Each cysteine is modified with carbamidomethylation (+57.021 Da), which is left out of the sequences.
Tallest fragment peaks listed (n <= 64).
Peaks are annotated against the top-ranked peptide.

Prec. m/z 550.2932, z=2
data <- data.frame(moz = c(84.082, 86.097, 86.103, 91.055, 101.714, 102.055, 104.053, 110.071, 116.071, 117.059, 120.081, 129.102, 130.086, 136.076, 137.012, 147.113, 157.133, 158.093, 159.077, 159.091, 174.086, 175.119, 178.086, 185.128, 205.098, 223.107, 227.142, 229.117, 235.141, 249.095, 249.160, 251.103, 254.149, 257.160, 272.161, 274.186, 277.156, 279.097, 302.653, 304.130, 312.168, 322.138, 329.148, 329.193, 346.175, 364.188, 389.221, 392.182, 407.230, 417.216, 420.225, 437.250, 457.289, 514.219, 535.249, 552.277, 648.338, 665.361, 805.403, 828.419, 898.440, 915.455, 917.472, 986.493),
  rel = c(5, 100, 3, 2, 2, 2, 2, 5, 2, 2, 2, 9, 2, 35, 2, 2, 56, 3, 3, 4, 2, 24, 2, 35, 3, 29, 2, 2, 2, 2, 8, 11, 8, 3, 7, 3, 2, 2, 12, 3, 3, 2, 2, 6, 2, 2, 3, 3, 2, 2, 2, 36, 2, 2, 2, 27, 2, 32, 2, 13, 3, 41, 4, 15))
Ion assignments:
175.119 y1+
274.186 y2+
437.250 y3+
552.277 y4+
665.361 y5+
828.419 y6+
915.455 y7+
986.493 y8+
185.128 b2+
272.161 b3+
158.093 y1-NH3+
257.160 y2-NH3+
420.225 y3-NH3+
535.249 y4-NH3+
648.338 y5-NH3+
254.149 b3-H2O+
417.216 b4-H2O+
157.133 a2+
159.077 int(AS)
223.107 int(SY-CO)
229.117 int(ID)
249.160 int(YI-CO)
251.103 int(SY)
277.156 int(YI)
279.097 int(DY)
304.130 int(ASY-H2O)
322.138 int(ASY)
346.175 int(SYI-H2O)
364.188 int(SYI)
392.182 int(YID)
86.097 immonium L/I
136.076 immonium Y
Putative peptide: LASYIDYVR
Estimated confidence: secure, 99%
Close rivals: nothing close
Mods: none
Molecular formula: C51H78N12O15
Error: +0.8 ppm
Share of listed intensity explained: 84%
Bond coverage: 8 of 8
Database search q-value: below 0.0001
Precursor neutral mass: 1098.572 Da

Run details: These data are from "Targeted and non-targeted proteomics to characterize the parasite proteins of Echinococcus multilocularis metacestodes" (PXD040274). The origin of the sample is Echinococcus multilocularis. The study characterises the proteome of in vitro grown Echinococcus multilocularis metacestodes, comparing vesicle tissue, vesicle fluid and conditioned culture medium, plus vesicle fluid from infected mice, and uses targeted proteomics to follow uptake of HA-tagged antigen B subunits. Experimental condition: material: metacestode vesicle tissue; method: nanoLC C18, Q Exactive, data-dependent label-free. Proteins were digested with trypsin. Peptide fragmentation: HCD.